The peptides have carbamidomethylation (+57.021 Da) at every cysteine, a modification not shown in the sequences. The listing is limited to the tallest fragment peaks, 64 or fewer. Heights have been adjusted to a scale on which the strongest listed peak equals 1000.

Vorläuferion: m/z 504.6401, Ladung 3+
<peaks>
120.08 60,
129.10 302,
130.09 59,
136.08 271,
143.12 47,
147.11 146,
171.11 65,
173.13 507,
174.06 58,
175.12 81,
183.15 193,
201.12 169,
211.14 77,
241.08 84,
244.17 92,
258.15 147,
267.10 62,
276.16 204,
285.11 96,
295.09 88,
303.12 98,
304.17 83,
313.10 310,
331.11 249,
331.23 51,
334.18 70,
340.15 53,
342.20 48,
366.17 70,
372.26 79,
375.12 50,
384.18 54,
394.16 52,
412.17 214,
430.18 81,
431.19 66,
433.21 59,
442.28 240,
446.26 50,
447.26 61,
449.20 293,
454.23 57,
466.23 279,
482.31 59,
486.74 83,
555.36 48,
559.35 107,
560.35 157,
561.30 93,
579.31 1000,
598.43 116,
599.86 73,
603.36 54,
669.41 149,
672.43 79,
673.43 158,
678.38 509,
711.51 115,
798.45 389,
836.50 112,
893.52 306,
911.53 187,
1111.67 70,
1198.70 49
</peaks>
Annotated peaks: y1 = 147.11 | y2 = 244.17 | y3 = 372.26 | y5 = 598.43 | y6 = 711.51 | y10 = 1111.67 | y11 = 1198.70 | y11(2+) = 599.86 | b2 = 201.12 | y1-H2O = 129.10 | y1-NH3 = 130.09 | a2 = 173.13
Top hit: SILSN[+0.9840]GDIILIKPK
Match probability: 0.99
Formula: C69H122N16O21
Matched intensity: 19%
Backbone bonds with an ion: 8 of 13
Neutral mass: 1510.898 Da
Stretches of unproven order: S1-I2, N5-I8

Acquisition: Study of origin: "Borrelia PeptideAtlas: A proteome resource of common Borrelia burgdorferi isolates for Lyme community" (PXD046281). This one is from Borreliella burgdorferi. Conditions of this sample: run type: fraction series; strain: B31-5A4; extract: total proteome, high pH reversed-phase fractionation; fraction: fraction 8.